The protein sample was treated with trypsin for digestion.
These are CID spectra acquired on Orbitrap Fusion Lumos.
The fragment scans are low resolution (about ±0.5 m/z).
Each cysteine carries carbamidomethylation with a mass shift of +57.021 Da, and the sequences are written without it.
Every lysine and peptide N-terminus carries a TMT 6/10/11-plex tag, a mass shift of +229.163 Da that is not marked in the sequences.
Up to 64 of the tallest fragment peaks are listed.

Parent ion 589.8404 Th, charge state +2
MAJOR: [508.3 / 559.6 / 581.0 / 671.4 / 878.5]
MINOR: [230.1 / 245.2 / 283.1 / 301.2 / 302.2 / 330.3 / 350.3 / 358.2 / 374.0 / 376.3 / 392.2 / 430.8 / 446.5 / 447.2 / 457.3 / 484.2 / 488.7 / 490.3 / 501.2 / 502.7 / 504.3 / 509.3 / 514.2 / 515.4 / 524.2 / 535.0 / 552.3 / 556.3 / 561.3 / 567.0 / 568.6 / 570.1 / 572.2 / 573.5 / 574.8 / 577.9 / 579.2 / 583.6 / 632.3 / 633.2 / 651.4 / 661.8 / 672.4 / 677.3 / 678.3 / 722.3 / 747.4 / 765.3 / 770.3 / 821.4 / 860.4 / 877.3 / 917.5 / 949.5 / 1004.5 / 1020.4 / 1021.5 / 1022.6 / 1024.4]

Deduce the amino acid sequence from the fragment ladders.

Precursor m/z 589.8404 at 2+ works out to 1177.666 Da neutral mass.

y ladder as read from the C-terminus, with water plus a proton (19.018) as the base:
y? 508.3: +489.3 = a gap, left open
y? 722.3: +214.0 = possibly D + V, or L/I + T
y? 821.4: +99.1 = V
MH+ exceeds the last y ion by 357.3, corresponding to Q with the terminal +229.16

b ions: N-terminus first, starting mass one proton (1.007):
b1 358.2: +357.2 = Q with the terminal +229.16
b2 457.3: +99.1 = V
b3 556.3: +99.0 = V
b4 671.4: +115.1 = D
b5 770.3: +98.9 = V
b6 917.5: +147.2 = F
b7 1004.5: +87.0 = S
Last b -> MH+ - H2O (whole peptide): 156.2 = R

This spectrum was matched to QVVDVFSR, which has a computed mass of 1177.666 Da.

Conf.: 99%
Peak identities:
  245.2 y2-NH3
  330.3 a1
  358.2 b1
  392.2 y3-NH3
  457.3 b2
  490.3 y4-H2O
  508.3 y4
  509.3 y4 isotope
  556.3 b3
  581.0 p-H2O++
  671.4 b4
  672.4 b4 isotope
  722.3 y6
  770.3 b5
  821.4 y7
  917.5 b6
  1004.5 b7